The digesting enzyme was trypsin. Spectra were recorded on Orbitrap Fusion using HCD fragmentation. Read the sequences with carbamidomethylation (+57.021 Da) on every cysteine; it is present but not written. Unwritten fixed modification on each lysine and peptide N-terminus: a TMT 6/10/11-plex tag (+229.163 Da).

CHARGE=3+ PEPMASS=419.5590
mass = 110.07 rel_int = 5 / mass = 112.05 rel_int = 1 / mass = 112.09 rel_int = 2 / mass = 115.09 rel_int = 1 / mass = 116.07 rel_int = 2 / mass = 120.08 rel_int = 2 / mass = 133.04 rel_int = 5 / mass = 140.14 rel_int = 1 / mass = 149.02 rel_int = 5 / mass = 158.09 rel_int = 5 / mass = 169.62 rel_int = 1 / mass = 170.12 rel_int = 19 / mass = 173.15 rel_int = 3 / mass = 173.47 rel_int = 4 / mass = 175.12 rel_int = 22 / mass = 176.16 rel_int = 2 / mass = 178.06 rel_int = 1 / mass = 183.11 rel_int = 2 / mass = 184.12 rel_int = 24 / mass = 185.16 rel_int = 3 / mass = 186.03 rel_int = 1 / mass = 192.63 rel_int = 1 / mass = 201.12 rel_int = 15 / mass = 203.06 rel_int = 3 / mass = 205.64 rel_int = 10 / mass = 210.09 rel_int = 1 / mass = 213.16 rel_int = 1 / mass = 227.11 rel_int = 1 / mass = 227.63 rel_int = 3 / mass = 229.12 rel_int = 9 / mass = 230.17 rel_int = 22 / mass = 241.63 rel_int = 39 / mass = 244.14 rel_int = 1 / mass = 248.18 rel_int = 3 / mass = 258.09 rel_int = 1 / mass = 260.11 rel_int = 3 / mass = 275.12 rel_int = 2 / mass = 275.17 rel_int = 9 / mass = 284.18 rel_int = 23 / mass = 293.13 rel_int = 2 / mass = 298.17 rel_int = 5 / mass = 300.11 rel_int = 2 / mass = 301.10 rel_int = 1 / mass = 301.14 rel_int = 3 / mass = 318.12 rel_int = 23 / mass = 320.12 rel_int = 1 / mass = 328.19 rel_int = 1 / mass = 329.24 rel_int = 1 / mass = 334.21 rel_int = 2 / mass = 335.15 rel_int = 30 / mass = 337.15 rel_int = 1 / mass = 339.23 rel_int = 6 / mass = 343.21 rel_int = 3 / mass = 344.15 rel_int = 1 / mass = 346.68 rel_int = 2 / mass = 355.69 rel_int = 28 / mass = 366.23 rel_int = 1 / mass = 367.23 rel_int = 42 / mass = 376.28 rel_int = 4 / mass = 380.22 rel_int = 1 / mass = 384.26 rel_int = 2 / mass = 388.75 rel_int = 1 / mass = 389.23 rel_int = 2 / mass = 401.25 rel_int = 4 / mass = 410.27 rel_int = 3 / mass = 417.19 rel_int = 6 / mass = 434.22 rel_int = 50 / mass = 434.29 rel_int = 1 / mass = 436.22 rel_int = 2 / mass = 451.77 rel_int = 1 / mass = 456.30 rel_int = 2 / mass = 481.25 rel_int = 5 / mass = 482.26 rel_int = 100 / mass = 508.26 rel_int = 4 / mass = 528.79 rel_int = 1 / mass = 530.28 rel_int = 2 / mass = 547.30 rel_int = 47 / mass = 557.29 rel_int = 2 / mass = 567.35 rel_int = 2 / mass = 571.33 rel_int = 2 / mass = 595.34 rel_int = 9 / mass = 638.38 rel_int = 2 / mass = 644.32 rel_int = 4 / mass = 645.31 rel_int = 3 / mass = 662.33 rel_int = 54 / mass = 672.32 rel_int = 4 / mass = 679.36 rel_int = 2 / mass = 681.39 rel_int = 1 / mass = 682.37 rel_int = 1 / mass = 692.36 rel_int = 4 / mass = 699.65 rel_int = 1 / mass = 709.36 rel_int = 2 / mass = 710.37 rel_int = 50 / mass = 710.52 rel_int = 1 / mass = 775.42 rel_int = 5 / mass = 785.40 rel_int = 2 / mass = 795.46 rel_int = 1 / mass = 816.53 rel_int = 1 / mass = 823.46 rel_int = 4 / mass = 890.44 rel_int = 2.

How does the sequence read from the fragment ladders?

For the precursor at m/z 419.5590 in charge state 3+, the neutral mass is 1255.655 Da.

Series: y; read from: C-terminus; start: water plus a proton (19.018):
y1 175.12: +156.10 = R
y2 335.15: +160.03 = C(+57.02)
y3 434.22: +99.07 = V
y4 547.30: +113.08 = L/I
y5 662.33: +115.03 = D
y6 775.42: +113.09 = L/I
y7 890.44: +115.02 = D
Going from the last y ion to the whole peptide (MH+): 366.22 = H with the terminal +229.16

b ladder from the N-terminus, baseline proton = 1.007:
b1 367.23: +366.22 = H with the terminal +229.16
b2 482.26: +115.03 = D
b3 595.34: +113.08 = L/I
b4 710.37: +115.03 = D
b5 823.46: +113.09 = L/I
End of the b ladder to MH+ - H2O: 415.19 = a gap of unknown composition

Answer: the peptide is HDLDLVCR, with calculated mass 1255.655 Da. Telling L from I takes more than these masses.

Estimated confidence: confident
Peak annotations: imm H 110.07 | imm R-NH3 112.09 | imm C(cam) 133.04 | y1-NH3 158.09 | y1 175.12 | b1 2+ 184.12 | internal LV-CO 185.16 | internal DL-CO 201.12 | internal LV 213.16 | internal DL 229.12 | intact tag 230.17 | b2 2+ 241.63 | internal VC 260.11 | b3 2+ 298.17 | y2-NH3 318.12 | internal DLV 328.19 | y2 335.15 | a1 339.23 | internal DLD 344.15 | b4-H2O 2+ 346.68 | b4 2+ 355.69 | b1 367.23 | y3-NH3 417.19 | y3 434.22 | b2 482.26 | y4-NH3 530.28 | y4 547.30 | a3 567.35 | b3 595.34 | y5-H2O 644.32 | y5 662.33 | a4 682.37 | b4-H2O 692.36 | b4 710.37 | y6 775.42 | a5 795.46 | b5 823.46 | y7 890.44